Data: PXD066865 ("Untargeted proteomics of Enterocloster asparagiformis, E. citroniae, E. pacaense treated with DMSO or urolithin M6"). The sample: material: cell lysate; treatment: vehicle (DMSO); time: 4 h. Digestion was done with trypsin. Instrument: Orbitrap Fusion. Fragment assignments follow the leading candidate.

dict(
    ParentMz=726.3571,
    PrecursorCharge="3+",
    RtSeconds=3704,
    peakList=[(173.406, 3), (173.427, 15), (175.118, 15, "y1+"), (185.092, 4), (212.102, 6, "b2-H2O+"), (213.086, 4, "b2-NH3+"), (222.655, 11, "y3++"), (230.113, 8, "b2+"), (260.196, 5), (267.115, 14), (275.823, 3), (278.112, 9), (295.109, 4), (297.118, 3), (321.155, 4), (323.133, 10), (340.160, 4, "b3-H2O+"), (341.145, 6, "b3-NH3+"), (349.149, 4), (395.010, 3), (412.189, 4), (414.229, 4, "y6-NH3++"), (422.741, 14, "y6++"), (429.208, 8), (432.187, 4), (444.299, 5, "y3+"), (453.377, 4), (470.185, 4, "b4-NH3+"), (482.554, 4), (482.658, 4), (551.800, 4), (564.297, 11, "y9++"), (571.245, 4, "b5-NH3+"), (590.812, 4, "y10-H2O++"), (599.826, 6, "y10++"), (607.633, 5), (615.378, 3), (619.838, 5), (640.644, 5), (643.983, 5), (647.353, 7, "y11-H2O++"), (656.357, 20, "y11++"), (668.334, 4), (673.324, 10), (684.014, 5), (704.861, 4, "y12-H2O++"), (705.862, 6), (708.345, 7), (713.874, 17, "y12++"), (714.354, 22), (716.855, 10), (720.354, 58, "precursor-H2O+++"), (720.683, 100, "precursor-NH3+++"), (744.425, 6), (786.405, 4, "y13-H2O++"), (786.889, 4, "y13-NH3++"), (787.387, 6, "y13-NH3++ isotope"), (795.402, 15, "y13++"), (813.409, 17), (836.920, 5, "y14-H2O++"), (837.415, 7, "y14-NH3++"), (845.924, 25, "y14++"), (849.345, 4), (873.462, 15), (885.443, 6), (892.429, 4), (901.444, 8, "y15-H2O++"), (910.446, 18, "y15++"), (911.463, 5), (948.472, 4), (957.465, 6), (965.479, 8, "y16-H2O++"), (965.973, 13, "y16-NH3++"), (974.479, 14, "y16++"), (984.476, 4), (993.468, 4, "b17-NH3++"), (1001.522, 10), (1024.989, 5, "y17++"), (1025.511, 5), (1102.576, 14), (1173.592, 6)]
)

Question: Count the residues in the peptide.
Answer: Its length is 18 residues.

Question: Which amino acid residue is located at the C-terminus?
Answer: That is arginine (R).

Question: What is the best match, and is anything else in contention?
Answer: QTQETYDLAPADREDIRR
Probability correct: 0.99

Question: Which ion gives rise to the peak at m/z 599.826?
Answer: The ion y10++ gives the peak at m/z 599.826; it corresponds to the last 10 residues (APADREDIRR), charge 2+.

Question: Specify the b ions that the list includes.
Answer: b2.

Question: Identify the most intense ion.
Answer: The m/z 720.683 peak is precursor-NH3+++, meaning the whole peptide after loss of ammonia.

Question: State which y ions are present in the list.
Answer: y1, y3, y6, y9, y10, y11, y12, y13, y14, y15, y16 and y17.